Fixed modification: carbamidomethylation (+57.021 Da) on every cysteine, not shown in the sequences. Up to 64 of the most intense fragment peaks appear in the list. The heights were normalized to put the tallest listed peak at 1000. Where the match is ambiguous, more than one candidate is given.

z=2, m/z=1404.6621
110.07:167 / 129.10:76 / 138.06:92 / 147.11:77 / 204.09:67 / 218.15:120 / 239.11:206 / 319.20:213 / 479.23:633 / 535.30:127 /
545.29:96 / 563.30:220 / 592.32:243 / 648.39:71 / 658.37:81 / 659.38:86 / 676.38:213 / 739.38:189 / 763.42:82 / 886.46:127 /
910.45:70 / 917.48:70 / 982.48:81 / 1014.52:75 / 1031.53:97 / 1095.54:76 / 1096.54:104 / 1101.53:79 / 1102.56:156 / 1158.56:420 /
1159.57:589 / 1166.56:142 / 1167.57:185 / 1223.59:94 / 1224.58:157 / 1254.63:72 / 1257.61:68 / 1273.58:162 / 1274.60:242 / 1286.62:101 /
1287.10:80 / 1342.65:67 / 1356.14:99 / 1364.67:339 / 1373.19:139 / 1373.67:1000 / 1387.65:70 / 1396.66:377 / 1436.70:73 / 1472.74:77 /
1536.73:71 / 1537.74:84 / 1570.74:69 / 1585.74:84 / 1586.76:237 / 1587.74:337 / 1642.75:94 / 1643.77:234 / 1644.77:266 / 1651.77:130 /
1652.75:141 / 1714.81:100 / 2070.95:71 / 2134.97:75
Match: HTGPGILSM(+15.99)ANAGPNTN(+0.98)GSQFFICTAK (confidence 55%) / HTGPGILSM(+15.99)ANAGPN(+0.98)TNGSQFFICTAK (confidence 45%)
The doubt is over which residue is modified.
Protein: Peptidyl-prolyl cis-trans isomerase A (PPIA, P62937) | Position in protein: 92-118 | Protein's organism: Homo sapiens
Ions assigned for the first candidate: y1 (147.11), y2 (218.15), y3 (319.20), y4 (479.23), y5 (592.32), y6 (739.38), y7 (886.46), y8 (1014.52), y9 (1101.53), y10 (1158.56), y14 (1585.74), y15 (1642.75), b2 (239.11), b6 (563.30), b7 (676.38), b8 (763.42), b9 (910.45), b11 (1095.54), b12 (1166.56), b13 (1223.59), y1-H2O (129.10), b6-H2O (545.29), b7-H2O (658.37), b10-CH4SO (917.48), b11-CH4SO (1031.53), b17-CH4SO (1586.76), b25-H2O++ (1287.10), a6 (535.30), a7 (648.39), H immonium (110.07), y10 isotope (1159.57), b12 isotope (1167.57)

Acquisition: Origin (species): Homo sapiens. The digesting enzyme was trypsin. These spectra were measured on Q Exactive HF.